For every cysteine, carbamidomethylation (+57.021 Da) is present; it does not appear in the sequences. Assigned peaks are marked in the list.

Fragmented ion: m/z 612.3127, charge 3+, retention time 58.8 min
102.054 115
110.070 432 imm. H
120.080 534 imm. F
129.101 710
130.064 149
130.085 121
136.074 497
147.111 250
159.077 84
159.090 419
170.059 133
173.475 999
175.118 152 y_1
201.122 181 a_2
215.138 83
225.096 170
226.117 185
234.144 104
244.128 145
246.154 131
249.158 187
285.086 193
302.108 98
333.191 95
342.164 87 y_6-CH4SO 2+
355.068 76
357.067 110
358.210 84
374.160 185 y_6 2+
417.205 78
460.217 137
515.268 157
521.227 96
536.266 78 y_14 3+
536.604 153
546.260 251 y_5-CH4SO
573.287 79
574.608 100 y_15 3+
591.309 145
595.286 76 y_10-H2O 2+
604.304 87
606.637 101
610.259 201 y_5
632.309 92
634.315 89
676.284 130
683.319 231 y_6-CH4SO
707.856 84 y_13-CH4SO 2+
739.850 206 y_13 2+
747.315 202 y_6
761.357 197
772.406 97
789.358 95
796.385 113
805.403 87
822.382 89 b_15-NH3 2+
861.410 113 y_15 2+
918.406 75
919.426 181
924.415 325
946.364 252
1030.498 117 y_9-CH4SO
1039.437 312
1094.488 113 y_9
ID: LDKGDVISFIHSNSM[Oxidation]R
Conf.: highly likely, 90%
Modifications: oxidation on M15
Chemical formula: C78H127N23O26S
Monoisotopic mass: 1833.9043 Da
Mass error: +6.5 ppm
Explained intensity: 29%
Bond coverage: 7 of 15
Protein match: Protein disulfide-isomerase (H4Q32_005533, A0ABQ8N100)
Residues: 264-279
Protein's organism: Labeo rohita

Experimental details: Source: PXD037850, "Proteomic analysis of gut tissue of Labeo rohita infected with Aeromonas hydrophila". The biological material was derived from Labeo rohita. Sample details: material: intestine tissue; treatment: vehicle (PBS injection); time: 48 hours post infection. Cleaved with trypsin. The instrument in this experiment was Orbitrap Fusion; ions were fragmented by HCD.